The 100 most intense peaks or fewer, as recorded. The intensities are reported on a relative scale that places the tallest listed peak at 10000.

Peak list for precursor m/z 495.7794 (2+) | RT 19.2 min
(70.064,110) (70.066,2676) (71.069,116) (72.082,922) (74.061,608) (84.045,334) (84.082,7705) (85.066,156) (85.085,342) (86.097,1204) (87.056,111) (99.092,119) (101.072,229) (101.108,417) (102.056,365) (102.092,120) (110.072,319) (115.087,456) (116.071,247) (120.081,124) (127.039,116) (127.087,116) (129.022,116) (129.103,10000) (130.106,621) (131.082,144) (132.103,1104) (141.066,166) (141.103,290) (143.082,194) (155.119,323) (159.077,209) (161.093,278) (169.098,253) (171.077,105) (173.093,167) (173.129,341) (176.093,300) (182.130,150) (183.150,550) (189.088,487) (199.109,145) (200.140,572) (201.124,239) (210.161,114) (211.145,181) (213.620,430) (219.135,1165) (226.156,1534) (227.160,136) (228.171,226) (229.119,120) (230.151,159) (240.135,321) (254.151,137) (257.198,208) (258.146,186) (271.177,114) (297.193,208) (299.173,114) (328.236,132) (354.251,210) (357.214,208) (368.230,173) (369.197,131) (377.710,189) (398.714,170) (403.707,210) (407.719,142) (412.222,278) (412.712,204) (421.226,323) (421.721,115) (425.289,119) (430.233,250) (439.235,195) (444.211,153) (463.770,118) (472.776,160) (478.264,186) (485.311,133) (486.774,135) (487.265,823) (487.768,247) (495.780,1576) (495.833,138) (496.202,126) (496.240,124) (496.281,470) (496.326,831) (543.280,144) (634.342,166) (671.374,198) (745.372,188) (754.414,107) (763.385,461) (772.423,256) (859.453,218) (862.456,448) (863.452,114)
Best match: KVEKGETSL
Match probability: 99%
Other candidates: none in contention
Precursor error: +5.0 ppm
Cleavages seen: 7 of 8
Neutral mass: 989.544 Da
Matched peaks: immonium V 72.082 | immonium T 74.061 | immonium E-H2O 84.045 | immonium K-NH3 84.082 | immonium K-NH3 M+1 85.085 | immonium L/I 86.097 | a1+ 101.108 | immonium E 102.056 | y1+ 132.103 | y2-H2O+ 201.124 | b2-H2O+ 210.161 | b2-NH3+ 211.145 | y2+ 219.135 | b2+ 228.171 | b3+ 357.214 | b7-H2O++ 377.710 | b8-H2O++ 421.226 | b8-NH3++ 421.721 | b8++ 430.233 | internal EKGE 444.211 | b4+ 485.311 | prec-H2O++ 486.774 | prec-NH3++ 487.265 | prec-NH3++ M+1 487.768 | prec++ 495.780 | y6+ 634.342 | b6+ 671.374 | y7-H2O+ 745.372 | b7-H2O+ 754.414 | y7+ 763.385 | b7+ 772.423 | b8+ 859.453 | y8+ 862.456 | y8+ M+1 863.452

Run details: The material is from Homo sapiens. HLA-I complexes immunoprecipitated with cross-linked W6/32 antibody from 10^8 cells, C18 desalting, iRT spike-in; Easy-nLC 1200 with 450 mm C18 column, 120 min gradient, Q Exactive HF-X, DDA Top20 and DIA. The sample: strain: HAP1; material: cultured cells; extract: HLA class I immunopeptides (W6/32 immunoprecipitation). There was no protease digestion in this experiment. Fragmented using HCD.